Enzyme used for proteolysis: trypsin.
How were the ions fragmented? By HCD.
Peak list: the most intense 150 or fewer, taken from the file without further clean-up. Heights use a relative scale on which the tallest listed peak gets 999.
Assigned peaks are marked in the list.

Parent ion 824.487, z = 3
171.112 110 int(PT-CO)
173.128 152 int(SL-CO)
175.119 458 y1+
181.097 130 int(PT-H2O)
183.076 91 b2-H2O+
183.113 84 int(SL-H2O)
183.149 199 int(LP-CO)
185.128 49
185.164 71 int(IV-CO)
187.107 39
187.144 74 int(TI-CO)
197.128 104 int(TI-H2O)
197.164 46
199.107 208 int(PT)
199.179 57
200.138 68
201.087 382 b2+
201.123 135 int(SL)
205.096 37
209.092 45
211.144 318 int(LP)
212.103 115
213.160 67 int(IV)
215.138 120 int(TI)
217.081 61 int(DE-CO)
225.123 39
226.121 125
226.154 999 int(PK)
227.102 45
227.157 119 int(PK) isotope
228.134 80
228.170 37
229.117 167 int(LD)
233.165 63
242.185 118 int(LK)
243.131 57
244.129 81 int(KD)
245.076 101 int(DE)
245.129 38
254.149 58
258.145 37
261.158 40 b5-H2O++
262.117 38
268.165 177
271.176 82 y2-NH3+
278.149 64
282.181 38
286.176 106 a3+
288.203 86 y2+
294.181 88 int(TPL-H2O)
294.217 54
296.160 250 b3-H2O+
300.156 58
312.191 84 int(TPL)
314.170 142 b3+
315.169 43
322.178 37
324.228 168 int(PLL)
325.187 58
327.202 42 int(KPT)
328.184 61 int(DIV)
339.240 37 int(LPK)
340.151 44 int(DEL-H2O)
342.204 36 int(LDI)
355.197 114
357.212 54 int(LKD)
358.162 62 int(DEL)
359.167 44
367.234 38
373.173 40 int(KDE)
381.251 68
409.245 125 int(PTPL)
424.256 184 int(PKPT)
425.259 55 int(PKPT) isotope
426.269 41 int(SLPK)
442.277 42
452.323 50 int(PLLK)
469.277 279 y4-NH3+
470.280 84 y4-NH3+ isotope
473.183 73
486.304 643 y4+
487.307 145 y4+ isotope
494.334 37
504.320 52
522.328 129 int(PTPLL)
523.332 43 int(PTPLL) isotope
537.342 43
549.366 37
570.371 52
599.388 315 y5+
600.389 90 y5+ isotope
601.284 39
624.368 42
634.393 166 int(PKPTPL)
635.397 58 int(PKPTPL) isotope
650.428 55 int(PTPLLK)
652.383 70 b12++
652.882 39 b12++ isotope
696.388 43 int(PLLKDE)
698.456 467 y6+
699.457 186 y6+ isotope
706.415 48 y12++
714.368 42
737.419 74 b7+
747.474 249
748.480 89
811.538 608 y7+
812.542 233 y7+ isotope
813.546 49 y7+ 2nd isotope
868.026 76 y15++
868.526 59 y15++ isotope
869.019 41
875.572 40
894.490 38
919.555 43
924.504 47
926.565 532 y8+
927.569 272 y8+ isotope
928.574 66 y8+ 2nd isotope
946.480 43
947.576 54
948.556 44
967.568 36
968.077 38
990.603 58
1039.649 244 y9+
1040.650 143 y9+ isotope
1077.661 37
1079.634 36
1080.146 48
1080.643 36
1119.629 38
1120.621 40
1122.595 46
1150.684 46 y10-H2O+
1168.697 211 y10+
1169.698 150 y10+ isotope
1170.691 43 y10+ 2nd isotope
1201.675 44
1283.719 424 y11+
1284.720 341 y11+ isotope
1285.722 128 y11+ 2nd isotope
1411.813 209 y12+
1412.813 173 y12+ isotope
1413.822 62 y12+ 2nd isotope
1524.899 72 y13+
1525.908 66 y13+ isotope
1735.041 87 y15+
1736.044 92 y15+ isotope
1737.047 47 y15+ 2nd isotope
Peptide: (+42.01)-ASLPKPTPLLKDELDIVIPTIR
Chance of being right: 99%
Mods: acetylation on the N-terminus
Elemental formula: C114H195N27O33
Calculated monoisotopic mass: 2470.4411 Da
Matched intensity: 80%
Bonds covered: 15 of 21
Measured neutral mass: 2470.439 Da